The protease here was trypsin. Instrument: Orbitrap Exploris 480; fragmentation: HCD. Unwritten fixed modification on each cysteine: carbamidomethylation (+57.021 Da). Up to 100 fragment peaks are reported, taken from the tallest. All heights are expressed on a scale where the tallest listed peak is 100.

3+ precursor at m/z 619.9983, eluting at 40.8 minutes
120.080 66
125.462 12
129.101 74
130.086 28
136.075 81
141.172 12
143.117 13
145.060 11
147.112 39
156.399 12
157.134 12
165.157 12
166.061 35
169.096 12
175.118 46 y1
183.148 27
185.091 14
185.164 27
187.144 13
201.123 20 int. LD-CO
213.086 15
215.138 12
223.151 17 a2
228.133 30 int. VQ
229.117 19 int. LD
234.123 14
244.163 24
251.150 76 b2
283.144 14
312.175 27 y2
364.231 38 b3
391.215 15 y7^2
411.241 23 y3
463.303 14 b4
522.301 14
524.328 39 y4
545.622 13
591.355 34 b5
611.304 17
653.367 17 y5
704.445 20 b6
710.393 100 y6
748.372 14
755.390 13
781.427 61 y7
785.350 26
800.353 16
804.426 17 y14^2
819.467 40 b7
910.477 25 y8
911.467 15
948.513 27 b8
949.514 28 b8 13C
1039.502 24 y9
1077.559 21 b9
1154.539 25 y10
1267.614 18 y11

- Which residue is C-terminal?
  Arginine, written R.

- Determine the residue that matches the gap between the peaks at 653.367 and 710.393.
  Measured gap 57.026 versus residue mass 57.021: a match to glycine (G).

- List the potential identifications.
  IHIVQLDEEAGELVHR (secure)

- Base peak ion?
  Peak at m/z 710.393, assigned y6: the last 6 residues (GELVHR), charge 1+.